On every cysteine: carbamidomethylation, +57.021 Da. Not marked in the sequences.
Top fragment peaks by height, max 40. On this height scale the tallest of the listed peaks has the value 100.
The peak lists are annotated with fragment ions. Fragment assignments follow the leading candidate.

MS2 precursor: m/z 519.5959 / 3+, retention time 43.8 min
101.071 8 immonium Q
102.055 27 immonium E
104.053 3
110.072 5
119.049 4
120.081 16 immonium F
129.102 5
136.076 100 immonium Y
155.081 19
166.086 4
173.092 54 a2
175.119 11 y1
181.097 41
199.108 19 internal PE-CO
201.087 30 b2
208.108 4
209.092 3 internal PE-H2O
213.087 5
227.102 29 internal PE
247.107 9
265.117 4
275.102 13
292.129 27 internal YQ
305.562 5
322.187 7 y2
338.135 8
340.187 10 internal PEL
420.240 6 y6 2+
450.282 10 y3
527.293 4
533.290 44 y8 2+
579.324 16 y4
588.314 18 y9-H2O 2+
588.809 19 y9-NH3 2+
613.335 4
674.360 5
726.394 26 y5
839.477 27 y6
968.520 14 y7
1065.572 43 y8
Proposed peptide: AEYQPELFEKFR
Estimated confidence: 99%
PTMs: none
Elemental formula: C73H105N17O21
Bond coverage: 9 of 11
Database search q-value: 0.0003
From protein: Collagen alpha-3(VI) chain (Col6a3, E9PWQ3)
Residues: 1901-1912
Precursor neutral mass: 1555.766 Da

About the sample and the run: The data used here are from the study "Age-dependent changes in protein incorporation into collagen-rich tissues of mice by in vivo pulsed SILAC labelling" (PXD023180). This sample is of Mus musculus origin. Bone/cartilage: DTT/IAA, 4 M GuHCl, trypsin; plasma and cryomilled skin: urea/SDS extraction, methanol/chloroform precipitation, trypsin; C18 SPE. Nano-LC (50 cm EASY-Spray, 60 min gradient) on Orbitrap Fusion Lumos or Q Exactive HF. The sample: treatment: pulsed SILAC heavy lysine diet. Protein cleavage by trypsin. Fragmentation by HCD.